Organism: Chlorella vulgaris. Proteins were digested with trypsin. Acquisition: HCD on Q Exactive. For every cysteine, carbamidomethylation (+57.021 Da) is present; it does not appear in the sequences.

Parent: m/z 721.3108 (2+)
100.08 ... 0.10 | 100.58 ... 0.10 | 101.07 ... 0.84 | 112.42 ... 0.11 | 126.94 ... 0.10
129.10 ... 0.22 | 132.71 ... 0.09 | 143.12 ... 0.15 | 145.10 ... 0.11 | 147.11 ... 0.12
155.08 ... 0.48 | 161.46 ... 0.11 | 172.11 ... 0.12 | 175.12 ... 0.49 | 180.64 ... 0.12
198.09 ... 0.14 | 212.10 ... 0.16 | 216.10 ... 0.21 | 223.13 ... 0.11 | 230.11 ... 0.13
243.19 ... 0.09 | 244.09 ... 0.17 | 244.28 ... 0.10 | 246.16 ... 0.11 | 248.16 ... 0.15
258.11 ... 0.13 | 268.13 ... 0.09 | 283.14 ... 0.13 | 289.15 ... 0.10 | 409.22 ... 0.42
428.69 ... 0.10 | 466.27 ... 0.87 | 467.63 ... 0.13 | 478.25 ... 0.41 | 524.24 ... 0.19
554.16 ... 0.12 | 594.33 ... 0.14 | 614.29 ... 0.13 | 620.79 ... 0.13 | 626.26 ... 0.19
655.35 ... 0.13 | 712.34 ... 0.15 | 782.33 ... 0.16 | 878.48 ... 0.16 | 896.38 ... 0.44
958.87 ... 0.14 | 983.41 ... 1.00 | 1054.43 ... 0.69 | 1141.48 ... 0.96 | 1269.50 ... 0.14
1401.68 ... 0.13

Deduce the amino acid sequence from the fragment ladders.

The precursor's neutral mass is 1440.607 Da, given m/z 721.3108 and charge 2+.

The y series goes from the C-terminus, and its starting value is water plus a proton (19.018):
y1 175.12: +156.10 = R
y2 246.16: +71.04 = A
y3 409.22: +163.06 = Y
y4 524.24: +115.02 = D
y6 782.33: +258.09 = a mass that would fit E + E
y7 896.38: +114.05 = N
y8 983.41: +87.03 = S
y9 1054.43: +71.02 = A
y10 1141.48: +87.05 = S
The gap from the last y ion to the whole peptide (MH+) is 300.13, which corresponds to a gap that may be H + Y, or N + W (this step gives no order)

That gives [300.13 Da]SASN[258.09 Da]DYAR; these steps do not settle the rest.

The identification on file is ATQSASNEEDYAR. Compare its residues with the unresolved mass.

300.13: ATQ, 300.143 by calculation
258.09: EE, 258.085 by calculation
Its calculated mass is 1440.612 Da, and the precursor gives 1440.607.

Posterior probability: 0.99
Fragment assignments: 101.07 imm Q | 145.10 a2 | 155.08 b2-18 | 175.12 y1 | 198.09 QS-18 internal | 212.10 TQ-18 internal | 216.10 QS internal | 230.11 TQ internal | 244.09 NE internal | 246.16 y2 | 283.14 b3-18 | 409.22 y3 | 524.24 y4 | 626.26 y11-18^2+ | 782.33 y6 | 896.38 y7 | 983.41 y8 | 1054.43 y9 | 1141.48 y10